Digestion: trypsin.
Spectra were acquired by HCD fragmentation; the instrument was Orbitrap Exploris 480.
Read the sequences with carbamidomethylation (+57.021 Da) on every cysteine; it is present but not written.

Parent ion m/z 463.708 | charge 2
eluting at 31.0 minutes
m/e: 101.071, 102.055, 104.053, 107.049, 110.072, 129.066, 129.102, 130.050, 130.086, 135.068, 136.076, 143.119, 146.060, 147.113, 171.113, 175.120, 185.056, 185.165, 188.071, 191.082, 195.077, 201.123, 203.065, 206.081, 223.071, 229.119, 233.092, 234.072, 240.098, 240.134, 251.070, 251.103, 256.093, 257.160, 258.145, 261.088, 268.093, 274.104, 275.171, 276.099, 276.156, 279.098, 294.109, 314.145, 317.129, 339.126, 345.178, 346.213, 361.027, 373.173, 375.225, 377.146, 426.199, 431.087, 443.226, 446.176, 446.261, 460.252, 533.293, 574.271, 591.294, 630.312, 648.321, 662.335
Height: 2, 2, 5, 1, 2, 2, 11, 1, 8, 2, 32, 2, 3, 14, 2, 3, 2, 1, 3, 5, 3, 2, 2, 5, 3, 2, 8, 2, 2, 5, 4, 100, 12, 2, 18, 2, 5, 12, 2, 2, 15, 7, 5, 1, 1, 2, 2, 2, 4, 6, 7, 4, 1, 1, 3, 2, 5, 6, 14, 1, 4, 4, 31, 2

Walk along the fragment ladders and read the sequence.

With m/z 463.708 and charge 2+, the precursor has a neutral mass of 925.401 Da.

Beginning at water plus a proton (19.018), read the y ions from the C-terminus:
y1 147.113: +128.095 = K
y2 276.156: +129.043 = E
y3 375.225: +99.069 = V
y4 446.261: +71.036 = A
y5 533.293: +87.032 = S
y6 648.321: +115.028 = D
Whole peptide (MH+) minus the last y ion: 278.09 = a gap consistent with D + Y, or M + M(+15.99)

Together the steps give (278.09 Da)DSAVEK, with each open stretch written as its mass.

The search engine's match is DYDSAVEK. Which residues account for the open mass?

The gap of 278.09 is DY, calculated 278.090.
The peptide's calculated mass is 925.403 Da.

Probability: 99%
Identified fragments:
- y1, 147.113
- y2, 276.156
- y3, 375.225
- y4, 446.261
- y5, 533.293
- y6, 648.321
- b2, 279.098
- y1-18, 129.102
- y1-17, 130.086
- y2-18, 258.145
- y6-18, 630.312
- b2-18, 261.088
- a2, 251.103
- AV-28 internal, 143.119
- AV internal, 171.113
- DS-18 internal, 185.056
- VE-28 internal, 201.123
- DS internal, 203.065
- VE internal, 229.119
- DSA-18 internal, 256.093
- DSA internal, 274.104
- DSAV internal, 373.173
- immonium E, 102.055
- immonium Y, 136.076